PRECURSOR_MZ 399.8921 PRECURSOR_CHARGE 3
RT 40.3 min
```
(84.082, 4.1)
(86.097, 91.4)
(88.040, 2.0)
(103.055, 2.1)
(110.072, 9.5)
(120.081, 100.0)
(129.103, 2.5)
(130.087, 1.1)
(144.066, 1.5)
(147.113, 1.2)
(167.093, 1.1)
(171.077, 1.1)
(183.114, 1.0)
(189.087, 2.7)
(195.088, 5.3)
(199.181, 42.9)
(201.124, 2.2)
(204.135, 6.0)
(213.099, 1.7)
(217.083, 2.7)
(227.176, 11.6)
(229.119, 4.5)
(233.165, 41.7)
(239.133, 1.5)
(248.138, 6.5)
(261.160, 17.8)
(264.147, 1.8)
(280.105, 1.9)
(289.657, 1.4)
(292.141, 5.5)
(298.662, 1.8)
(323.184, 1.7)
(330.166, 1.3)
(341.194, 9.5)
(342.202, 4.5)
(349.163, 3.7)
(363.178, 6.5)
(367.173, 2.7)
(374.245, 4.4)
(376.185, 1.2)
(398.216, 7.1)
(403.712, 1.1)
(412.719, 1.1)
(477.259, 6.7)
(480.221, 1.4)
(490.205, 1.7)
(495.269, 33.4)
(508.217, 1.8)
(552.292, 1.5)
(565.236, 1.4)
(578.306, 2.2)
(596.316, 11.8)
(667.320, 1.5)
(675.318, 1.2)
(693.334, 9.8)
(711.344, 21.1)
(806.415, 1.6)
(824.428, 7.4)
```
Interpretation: FLLIDTPGHGK
Probability correct: 99%
Mods: none | Molecular formula: C56H88N14O15 | Matched intensity: 92% | Source protein: Signal recognition particle receptor subunit beta (FUG_LOCUS323919, A0A2H3FMB3) | Location: 111-121 | Neutral mass: 1196.654 Da
Peak identities: y1 (147.113) | y2 (204.135) | y3 (341.194) | y4 (398.216) | y5 (495.269) | y5^2 (248.138) | y6 (596.316) | y6^2 (298.662) | y7 (711.344) | y8 (824.428) | y8^2 (412.719) | b2 (261.160) | b3 (374.245) | y1-H2O (129.103) | y1-NH3 (130.087) | y3-H2O (323.184) | y6-H2O (578.306) | y6-H2O^2 (289.657) | y7-H2O (693.334) | y8-H2O (806.415) | y8-H2O^2 (403.712) | a2 (233.165) | int. GH-CO (167.093) | int. DT-CO (189.087) | int. GH (195.088) | int. LL-CO (199.181) | int. ID-CO (201.124) | int. DT (217.083) | int. LL (227.176) | int. ID (229.119) | int. PGH (292.141) | int. IDT (330.166) | int. LID (342.202) | int. PGHG (349.163) | imm. K-NH3 (84.082) | imm. L/I (86.097) | imm. D (88.040) | imm. H (110.072) | imm. F (120.081)

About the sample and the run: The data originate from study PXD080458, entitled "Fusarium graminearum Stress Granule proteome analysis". Organism of origin: Fusarium graminearum. Experimental condition: extract: stress granule-enriched fraction. enzyme=trypsin. Analysis was carried out on Q Exactive.